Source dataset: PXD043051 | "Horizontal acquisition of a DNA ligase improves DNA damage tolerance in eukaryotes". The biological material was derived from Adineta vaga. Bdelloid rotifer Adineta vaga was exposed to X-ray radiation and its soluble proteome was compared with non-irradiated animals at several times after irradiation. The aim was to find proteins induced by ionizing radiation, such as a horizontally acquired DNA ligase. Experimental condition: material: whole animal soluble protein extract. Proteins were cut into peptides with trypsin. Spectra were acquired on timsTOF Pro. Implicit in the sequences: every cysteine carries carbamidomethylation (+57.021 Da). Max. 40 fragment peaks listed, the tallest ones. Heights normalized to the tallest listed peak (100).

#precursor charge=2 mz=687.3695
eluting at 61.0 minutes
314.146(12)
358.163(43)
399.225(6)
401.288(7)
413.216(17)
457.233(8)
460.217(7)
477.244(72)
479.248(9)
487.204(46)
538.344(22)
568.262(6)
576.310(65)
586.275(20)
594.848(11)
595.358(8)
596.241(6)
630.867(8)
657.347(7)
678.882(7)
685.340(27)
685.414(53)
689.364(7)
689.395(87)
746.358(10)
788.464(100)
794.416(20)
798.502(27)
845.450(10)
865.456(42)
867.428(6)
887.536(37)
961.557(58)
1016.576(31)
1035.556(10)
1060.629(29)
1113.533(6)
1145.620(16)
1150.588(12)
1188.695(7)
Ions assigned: 358.163 (b3), 457.233 (int. EEVV), 460.217 (y5-NH3), 477.244 (y5), 487.204 (b4), 568.262 (b5-H2O), 576.310 (y6), 586.275 (b5), 657.347 (a6), 685.340 (b6), 689.395 (y7), 788.464 (y8), 887.536 (y9), 1016.576 (y10), 1145.620 (y11)
Peptide candidates:
* DIEEVVLVGGSTR (99%)
Modified residues: none
Molecular formula: C58H100N16O22
Monoisotopic mass: 1372.7198 Da
Explained intensity: 58%
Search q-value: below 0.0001
Neutral mass: 1372.724 Da